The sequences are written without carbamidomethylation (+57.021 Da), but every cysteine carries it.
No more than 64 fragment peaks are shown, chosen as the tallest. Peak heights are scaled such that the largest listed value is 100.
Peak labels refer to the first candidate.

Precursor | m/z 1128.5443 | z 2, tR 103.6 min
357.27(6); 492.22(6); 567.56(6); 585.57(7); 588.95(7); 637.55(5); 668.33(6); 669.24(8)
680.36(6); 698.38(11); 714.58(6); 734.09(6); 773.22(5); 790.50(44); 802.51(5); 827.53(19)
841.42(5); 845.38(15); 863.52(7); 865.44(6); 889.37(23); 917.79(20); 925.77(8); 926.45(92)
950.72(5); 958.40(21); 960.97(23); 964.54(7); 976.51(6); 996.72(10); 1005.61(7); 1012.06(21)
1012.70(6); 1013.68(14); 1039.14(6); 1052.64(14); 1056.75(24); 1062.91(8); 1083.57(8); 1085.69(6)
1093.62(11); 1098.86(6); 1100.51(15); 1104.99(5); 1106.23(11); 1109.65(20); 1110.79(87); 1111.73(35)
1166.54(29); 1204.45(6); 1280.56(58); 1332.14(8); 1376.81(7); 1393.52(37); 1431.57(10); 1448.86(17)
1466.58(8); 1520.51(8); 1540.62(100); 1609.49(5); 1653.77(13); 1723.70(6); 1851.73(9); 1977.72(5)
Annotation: 357.27 [y(3)-NH3] | 698.38 [b(7)-H2O] | 773.22 [y(6)-NH3] | 790.50 [y(6)] | 827.53 [y(13)^2] | 845.38 [b(8)-H2O] | 863.52 [b(8)] | 889.37 [y(7)] | 926.45 [y(15)^2] | 958.40 [b(9)-H2O] | 976.51 [b(9)] | 996.72 [y(17)-H2O^2] | 1005.61 [y(17)^2] | 1052.64 [y(8)] | 1062.91 [y(18)^2] | 1166.54 [y(9)] | 1204.45 [b(11)] | 1280.56 [y(10)] | 1376.81 [y(11)-NH3] | 1393.52 [y(11)] | 1466.58 [b(13)] | 1540.62 [y(12)] | 1609.49 [b(14)-NH3] | 1653.77 [y(13)] | 1851.73 [y(15)] | 1977.72 [b(17)-H2O]
Proposed peptide: MDGTPTLFLNNYVCQQLNK (confidence 99%)
Theoretical neutral mass: 2255.0715 Da; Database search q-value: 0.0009; Protein: Carnitine O-acetyltransferase, mitochondrial (CAT2, P32796); Protein's organism: Saccharomyces cerevisiae; Neutral mass: 2255.074 Da; Order not shown by the fragments: G3-T4, P5-T6, C14-K19

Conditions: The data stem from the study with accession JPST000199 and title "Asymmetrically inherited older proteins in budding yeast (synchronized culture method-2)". Taxonomy: Saccharomyces cerevisiae. Enzyme: trypsin. The measurements were made on LTQ Orbitrap. Fragment m/z values are accurate only to about 0.5.